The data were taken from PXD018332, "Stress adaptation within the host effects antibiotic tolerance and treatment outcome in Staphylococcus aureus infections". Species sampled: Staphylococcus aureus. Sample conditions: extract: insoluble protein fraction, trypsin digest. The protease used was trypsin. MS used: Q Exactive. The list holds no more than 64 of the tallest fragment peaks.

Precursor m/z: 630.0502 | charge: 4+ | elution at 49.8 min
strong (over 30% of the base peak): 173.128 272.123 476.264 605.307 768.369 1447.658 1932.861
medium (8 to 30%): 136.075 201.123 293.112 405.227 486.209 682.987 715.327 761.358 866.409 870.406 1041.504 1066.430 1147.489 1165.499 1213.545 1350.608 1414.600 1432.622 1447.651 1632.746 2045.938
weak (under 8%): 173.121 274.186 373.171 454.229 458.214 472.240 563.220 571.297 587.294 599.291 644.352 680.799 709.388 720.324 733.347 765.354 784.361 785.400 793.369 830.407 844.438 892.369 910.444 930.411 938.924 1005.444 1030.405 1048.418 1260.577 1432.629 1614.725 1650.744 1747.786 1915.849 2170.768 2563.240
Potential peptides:
1) TVGDVIGQYHPHGDSSVYEAMVR, near certain
Chemical formula: C109H165N31O36S; Bonds covered: 15 of 22; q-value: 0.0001; Taxon: Staphylococcus aureus; Precursor neutral mass: 2516.172 Da; Order not shown by the fragments: T1-V2, G3-D4, G7-Q8, Y9-H10, G13-D14, V22-R23
Fragment matches: 136.075 is imm. Y, 173.128 is a2, 201.123 is b2, 272.123 is internal VGD, 274.186 is y2, 293.112 is internal YE, 373.171 is b4, 405.227 is y3, 454.229 is b5-H2O, 472.240 is b5, 476.264 is y4, 486.209 is internal GQYH, 587.294 is y5-H2O, 605.307 is y5, 715.327 is y13-H2O(2+), 768.369 is y6, 866.409 is b17-H2O(2+), 1041.504 is y9, 1213.545 is y11, 1350.608 is y12, 1447.658 is y13, 1632.746 is b16-H2O, 1650.744 is b16, 1747.786 is y15, 1915.849 is y17-NH3, 1932.861 is y17, 2045.938 is y18